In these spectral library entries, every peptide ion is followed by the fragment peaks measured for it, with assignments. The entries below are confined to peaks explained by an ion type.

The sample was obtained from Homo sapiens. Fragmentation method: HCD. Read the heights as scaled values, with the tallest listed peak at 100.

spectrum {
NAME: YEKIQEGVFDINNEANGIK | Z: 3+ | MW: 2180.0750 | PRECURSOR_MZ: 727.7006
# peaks
* 101.071: 4 (Imm-Q)
* 102.055: 6 (Imm-E)
* 120.081: 100 (Imm-F)
* 129.102: 50 (y1-H2O)
* 130.086: 10 (y1-NH3)
* 136.076: 50 (Imm-Y)
* 147.113: 24 (y1)
* 201.123: 14 (int DI-CO)
* 228.134: 7 (int IN)
* 229.093: 6 (int NN)
* 229.118: 6 (int DI)
* 235.108: 6 (int FD-CO)
* 242.150: 4 (int IQ)
* 258.108: 3 (int QE)
* 260.197: 10 (y2)
* 263.103: 30 (int FD)
* 265.118: 19 (a2)
* 286.140: 4 (int EGV)
* 293.113: 16 (b2)
* 315.130: 4 (int QEG)
* 317.218: 13 (y3)
* 358.135: 4 (int NNE)
* 376.186: 4 (int FDI)
* 414.198: 4 (int QEGV)
* 414.235: 4 (y4-NH3)
* 419.192: 3 (int GVFD)
* 421.208: 6 (b3)
* 431.261: 17 (y4)
* 499.289: 5 (int EKIQ)
* 502.299: 28 (y5)
* 516.280: 4 (b4-H2O)
* 534.293: 13 (b4)
* 613.332: 3 (y6-H2O)
* 631.342: 20 (y6)
* 662.352: 7 (b5)
* 745.385: 38 (y7)
* 791.394: 9 (b6)
* 830.405: 4 (b7-H2O)
* 831.391: 3 (b7-NH3)
* 842.402: 19 (y8-NH3)
* 848.417: 23 (b7)
* 859.429: 81 (y8)
* 929.471: 4 (b8-H2O)
* 947.483: 31 (b8)
* 955.480: 7 (y9-NH3)
* 972.511: 21 (y9)
* 1070.512: 8 (y10-NH3)
* 1087.538: 26 (y10)
* 1094.554: 4 (b9)
* 1209.579: 21 (b10)
* 1217.583: 5 (y11-NH3)
* 1234.609: 14 (y11)
}
How sure: very strong

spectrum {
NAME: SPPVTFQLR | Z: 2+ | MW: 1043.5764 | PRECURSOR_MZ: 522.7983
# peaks
* 120.082: 2 (Imm-F)
* 157.098: 46 (a2)
* 158.104: 2 (a2 isotope)
* 169.135: 8 (int PV-CO)
* 175.120: 5 (y1)
* 185.093: 19 (b2)
* 197.130: 4 (int PV)
* 264.136: 3 (b3-H2O)
* 282.146: 4 (b3)
* 288.205: 1 (y2)
* 298.178: 2 (int PVT)
* 353.221: 1 (a4)
* 381.217: 2 (b4)
* 399.238: 1 (y3-NH3)
* 416.263: 2 (y3)
* 421.750: 2 (y7-H2O 2+)
* 430.756: 7 (y7 2+)
* 479.282: 20 (y8 2+)
* 563.333: 6 (y4)
* 573.308: 1 (int PVTFQ)
* 664.381: 24 (y5)
* 763.451: 13 (y6)
* 842.494: 1 (y7-H2O)
* 843.482: 4 (y7-NH3)
* 860.504: 100 (y7)
}
How sure: very strong

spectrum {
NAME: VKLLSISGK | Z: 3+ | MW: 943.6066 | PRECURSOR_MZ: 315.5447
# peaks
* 129.103: 51 (y1-H2O)
* 130.087: 18 (y1-NH3)
* 147.114: 29 (y1)
* 173.129: 13 (int LS-CO)
* 186.125: 8 (y2-H2O)
* 187.109: 3 (y2-NH3)
* 199.182: 5 (int LL-CO)
* 201.125: 5 (int LS)
* 204.135: 31 (y2)
* 227.176: 3 (int LL)
* 228.172: 5 (b2)
* 273.157: 6 (y3-H2O)
* 291.168: 100 (y3)
* 323.246: 4 (b3-H2O)
* 341.257: 6 (b3)
* 404.253: 17 (y4)
* 423.278: 4 (y8 2+)
* 442.305: 9 (int KLLS)
* 473.274: 4 (y5-H2O)
* 491.285: 15 (y5)
* 523.364: 5 (b5-H2O)
* 541.372: 9 (b5)
* 604.370: 9 (y6)
* 717.453: 4 (y7)
}
How sure: very strong

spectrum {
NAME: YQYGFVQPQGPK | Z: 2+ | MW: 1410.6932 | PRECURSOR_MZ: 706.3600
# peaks
* 120.082: 13 (Imm-F)
* 129.102: 7 (y1-H2O)
* 130.087: 1 (y1-NH3)
* 136.076: 100 (Imm-Y)
* 155.083: 2 (int GP)
* 221.093: 2 (int YG)
* 226.120: 3 (int QP)
* 275.104: 20 (b2-NH3)
* 283.143: 4 (int PQG)
* 283.176: 2 (y3-H2O)
* 292.131: 30 (b2)
* 301.189: 16 (y3)
* 368.164: 7 (int YGF)
* 412.220: 7 (y4-NH3)
* 509.279: 2 (y5-NH3)
* 526.301: 73 (y5)
* 637.334: 19 (y6-NH3)
* 654.355: 3 (y6)
* 753.433: 16 (y7)
* 900.500: 3 (y8)
* 957.524: 18 (y9)
* 1120.585: 30 (y10)
}
How sure: very strong

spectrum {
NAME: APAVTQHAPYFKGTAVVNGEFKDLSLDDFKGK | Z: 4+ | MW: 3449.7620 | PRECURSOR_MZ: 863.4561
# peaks
* 101.072: 14 (Imm-Q)
* 110.072: 19 (Imm-H)
* 120.082: 42 (Imm-F)
* 129.103: 100 (y1-H2O)
* 136.077: 33 (Imm-Y)
* 141.103: 36 (a2)
* 169.098: 37 (b2)
* 204.136: 22 (y2)
* 240.136: 27 (b3)
* 311.208: 17 (a4)
* 339.205: 14 (b4)
* 479.301: 20 (y4)
* 594.333: 13 (y5)
* 705.374: 17 (b7)
* 776.410: 29 (b8)
* 822.440: 11 (y7)
* 845.696: 17 (y31 4+)
* 845.944: 31 (y31 4+ isotope)
* 846.195: 30 (y31 4+ 2nd isotope)
* 846.445: 39 (y31 4+ 3rd isotope)
* 892.461: 11 (y24 3+)
* 906.464: 14 (y16 2+)
* 909.470: 22 (y8)
* 1022.558: 16 (y9)
* 1036.527: 13 (b10)
* 1038.209: 15 (y28 3+)
* 1038.540: 43 (y28 3+ isotope)
* 1070.559: 32 (y20 2+)
* 1137.580: 21 (y10)
* 1183.600: 18 (b11)
}
How sure: very strong